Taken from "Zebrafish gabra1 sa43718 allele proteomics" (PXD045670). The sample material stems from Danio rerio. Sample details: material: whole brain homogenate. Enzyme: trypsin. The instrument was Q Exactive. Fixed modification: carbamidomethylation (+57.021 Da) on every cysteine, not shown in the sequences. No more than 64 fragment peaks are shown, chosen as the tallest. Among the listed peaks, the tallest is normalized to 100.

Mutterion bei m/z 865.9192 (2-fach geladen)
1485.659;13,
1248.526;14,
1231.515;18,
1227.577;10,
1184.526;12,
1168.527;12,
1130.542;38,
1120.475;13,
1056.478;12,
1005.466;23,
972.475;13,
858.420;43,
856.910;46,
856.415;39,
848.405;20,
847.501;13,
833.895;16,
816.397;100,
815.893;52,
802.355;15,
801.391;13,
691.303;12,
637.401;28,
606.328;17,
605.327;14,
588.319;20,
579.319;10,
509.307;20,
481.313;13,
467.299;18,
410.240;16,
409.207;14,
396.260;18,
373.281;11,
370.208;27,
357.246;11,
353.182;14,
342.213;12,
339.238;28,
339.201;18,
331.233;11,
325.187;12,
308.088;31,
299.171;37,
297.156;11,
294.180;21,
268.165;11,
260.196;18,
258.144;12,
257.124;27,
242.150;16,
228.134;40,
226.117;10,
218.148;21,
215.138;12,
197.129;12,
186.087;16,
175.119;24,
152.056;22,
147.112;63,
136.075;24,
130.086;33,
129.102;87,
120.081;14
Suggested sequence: INAAIQDM[+15.9949]PENEEIK
Confidence in the match: almost certain
Mass error: +2.6 ppm
Bonds covered: 9 of 14
Protein: CDK5 regulatory subunit-associated protein 3 (cdk5rap3, Q6IQA6)
Protein's organism: Danio rerio
Order not shown by the fragments: I1-N2, P9-E13
Assigned peaks: 129.102 is y1-H2O; 147.112 is y1; 856.910 is precursor-H2O^2; 858.420 is y7; 228.134 is b2; 299.171 is b3; 130.086 is y1-NH3; 257.124 is int(NAA); 370.208 is b4; 1005.466 is y8; 260.196 is y2; 1231.515 is y10-NH3; 1248.526 is y10; 353.182 is b4-NH3; 1120.475 is y9; 342.213 is a4; 1056.478 is y9-CH4SO